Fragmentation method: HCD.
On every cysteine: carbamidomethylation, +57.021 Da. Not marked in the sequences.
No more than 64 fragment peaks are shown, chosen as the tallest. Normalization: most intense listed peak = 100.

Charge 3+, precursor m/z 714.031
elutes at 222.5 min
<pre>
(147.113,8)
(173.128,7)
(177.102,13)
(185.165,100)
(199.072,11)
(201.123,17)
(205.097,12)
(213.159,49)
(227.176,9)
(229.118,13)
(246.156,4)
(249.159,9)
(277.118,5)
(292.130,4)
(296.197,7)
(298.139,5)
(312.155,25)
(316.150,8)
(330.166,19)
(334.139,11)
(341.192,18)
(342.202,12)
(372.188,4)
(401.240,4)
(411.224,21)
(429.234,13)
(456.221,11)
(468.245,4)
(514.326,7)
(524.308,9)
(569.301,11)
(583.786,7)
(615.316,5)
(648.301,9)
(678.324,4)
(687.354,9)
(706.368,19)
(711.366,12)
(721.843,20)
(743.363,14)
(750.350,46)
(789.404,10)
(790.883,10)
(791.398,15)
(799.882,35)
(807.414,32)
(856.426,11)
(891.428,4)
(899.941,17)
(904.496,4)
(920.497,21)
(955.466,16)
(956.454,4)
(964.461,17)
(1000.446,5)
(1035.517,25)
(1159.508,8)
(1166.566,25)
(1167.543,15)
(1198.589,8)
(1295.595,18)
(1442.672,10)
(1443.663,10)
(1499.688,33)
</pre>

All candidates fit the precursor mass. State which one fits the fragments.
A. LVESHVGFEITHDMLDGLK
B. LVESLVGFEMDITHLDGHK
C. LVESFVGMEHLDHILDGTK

Candidate B.

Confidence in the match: 99%
Peak identities:
147.11: y1
173.13: internal SL-CO
177.10: internal GF-CO
185.17: a2
201.12: internal SL
205.10: internal GF
213.16: b2
229.12: internal VE
277.12: internal FE
298.14: internal VES-H2O
312.16: internal ESL-H2O
316.15: internal VES
330.17: internal ESL
334.14: internal GFE
341.19: y3
342.20: b3
401.24: a4
411.22: b4-H2O
429.23: b4
456.22: y4
524.31: b5-H2O
569.30: y5
583.79: y10^2
648.30: y11^2
706.37: y6
721.84: y12^2
750.35: y13^2
789.40: y7-H2O
790.88: y14-H2O^2
799.88: y14^2
807.41: y7
856.43: y15^2
891.43: b16-H2O^2
899.94: y16^2
920.50: y8
955.47: y17-H2O^2
964.46: y17^2
1035.52: y9
1166.57: y10
1295.60: y11
1442.67: y12
1499.69: y13